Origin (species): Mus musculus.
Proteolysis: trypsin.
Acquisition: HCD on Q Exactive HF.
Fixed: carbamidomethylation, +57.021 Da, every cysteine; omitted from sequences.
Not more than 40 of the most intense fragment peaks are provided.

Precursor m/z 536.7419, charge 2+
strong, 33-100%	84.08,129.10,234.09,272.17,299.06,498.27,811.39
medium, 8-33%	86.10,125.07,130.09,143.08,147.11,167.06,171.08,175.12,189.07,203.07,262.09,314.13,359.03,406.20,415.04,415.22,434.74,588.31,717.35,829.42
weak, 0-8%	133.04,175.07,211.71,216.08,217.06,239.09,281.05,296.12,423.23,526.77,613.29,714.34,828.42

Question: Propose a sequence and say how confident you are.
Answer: CTPTDPEPR - near certain

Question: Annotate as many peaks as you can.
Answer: 133.04 [a1], 175.12 [y1], 234.09 [a2], 262.09 [b2], 272.17 [y2], 296.12 [int(PTD-H2O)], 314.13 [int(PTD)], 406.20 [y7²⁺], 498.27 [y4], 613.29 [y5], 714.34 [y6], 811.39 [y7]

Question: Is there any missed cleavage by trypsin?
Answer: No site was missed.

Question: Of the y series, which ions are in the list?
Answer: y1, y2, y4, y5, y6 and y7.

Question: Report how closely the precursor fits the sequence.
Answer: The theoretical m/z is 536.7400, which gives an error of +3.5 ppm.